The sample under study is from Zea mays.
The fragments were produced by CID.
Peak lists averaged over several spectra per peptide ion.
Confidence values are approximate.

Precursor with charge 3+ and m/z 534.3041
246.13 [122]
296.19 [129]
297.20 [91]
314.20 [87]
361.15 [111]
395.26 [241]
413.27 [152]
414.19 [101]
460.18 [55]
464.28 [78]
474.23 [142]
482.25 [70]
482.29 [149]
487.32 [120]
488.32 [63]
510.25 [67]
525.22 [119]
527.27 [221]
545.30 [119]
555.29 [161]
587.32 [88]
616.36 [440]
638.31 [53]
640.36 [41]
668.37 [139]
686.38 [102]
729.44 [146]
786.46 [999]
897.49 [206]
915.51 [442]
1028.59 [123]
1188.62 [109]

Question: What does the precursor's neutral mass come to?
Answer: Mass (neutral) 1599.890 Da, computed as (m/z − 1.00728) × 3.

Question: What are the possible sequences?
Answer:
1) IVTVC[+57.0215]LEGLENILK | secure

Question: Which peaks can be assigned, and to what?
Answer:
786.46 → y_7
915.51 → y_8
616.36 → y_5
395.26 → b_4-H2O
897.49 → y_8-H2O
555.29 → b_5-H2O
413.27 → b_4
729.44 → y_6
474.23 → int. TVC[+57.0215]L
668.37 → b_6-H2O
296.19 → b_3-H2O
1028.59 → y_9
487.32 → y_4
361.15 → int. TVC[+57.0215]
1188.62 → y_10
686.38 → b_6
414.19 → int. GLEN
314.20 → b_3
488.32 → y_4 M+1
460.18 → int. C[+57.0215]LEG